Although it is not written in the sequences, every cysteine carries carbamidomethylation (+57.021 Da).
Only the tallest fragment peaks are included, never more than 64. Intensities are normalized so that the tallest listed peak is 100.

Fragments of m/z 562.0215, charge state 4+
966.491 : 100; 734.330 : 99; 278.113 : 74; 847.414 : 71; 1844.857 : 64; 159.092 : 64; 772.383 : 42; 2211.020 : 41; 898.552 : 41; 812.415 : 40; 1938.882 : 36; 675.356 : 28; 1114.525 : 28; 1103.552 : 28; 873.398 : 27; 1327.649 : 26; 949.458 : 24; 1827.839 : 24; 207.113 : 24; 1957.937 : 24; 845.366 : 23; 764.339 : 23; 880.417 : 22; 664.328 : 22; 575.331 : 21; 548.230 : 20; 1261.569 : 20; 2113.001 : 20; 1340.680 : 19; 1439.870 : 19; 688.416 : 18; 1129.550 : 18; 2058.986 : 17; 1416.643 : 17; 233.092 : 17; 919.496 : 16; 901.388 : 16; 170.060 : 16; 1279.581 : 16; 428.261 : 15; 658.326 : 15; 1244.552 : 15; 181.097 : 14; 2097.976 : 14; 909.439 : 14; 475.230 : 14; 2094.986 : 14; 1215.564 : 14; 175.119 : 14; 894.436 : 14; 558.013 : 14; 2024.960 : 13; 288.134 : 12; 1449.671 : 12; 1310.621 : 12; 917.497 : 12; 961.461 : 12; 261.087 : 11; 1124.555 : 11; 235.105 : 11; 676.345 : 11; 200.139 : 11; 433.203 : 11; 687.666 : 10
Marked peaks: 675.356 y6; 812.415 y7 +H; 966.491 y9 +PG; 1129.550 y10 +Y; 1327.649 y12 +PT; 664.328 y12²⁺; 1844.857 y16; 1957.937 y17 +I; 2058.986 y18 +T; 288.134 b2 +WT; 1279.581 b10; 2113.001 b18; 658.326 y6-NH3; 949.458 y9-NH3; 475.230 y9-NH3²⁺; 1310.621 y12-NH3; 1827.839 y16-NH3; 764.339 b6-NH3; 901.388 b7-NH3; 1261.569 b10-H2O; 2024.960 b17-NH3; 2094.986 b18-H2O; 159.092 immonium W
Top hit: WTIHQDHPTYPGHARPFAN
Estimated probability: 99%
Not ruled out: -
Modifications: none
Molecular formula: C103H141N31O27
Calculated monoisotopic mass: 2244.0613 Da
Bond coverage: 9 of 18
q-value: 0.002

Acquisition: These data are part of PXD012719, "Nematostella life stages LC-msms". This sample is of Nematostella vectensis origin. Protein cleavage by trypsin. Run on Q Exactive. Fragment m/z values are singly charged equivalents where a charge could be assigned, and as recorded otherwise.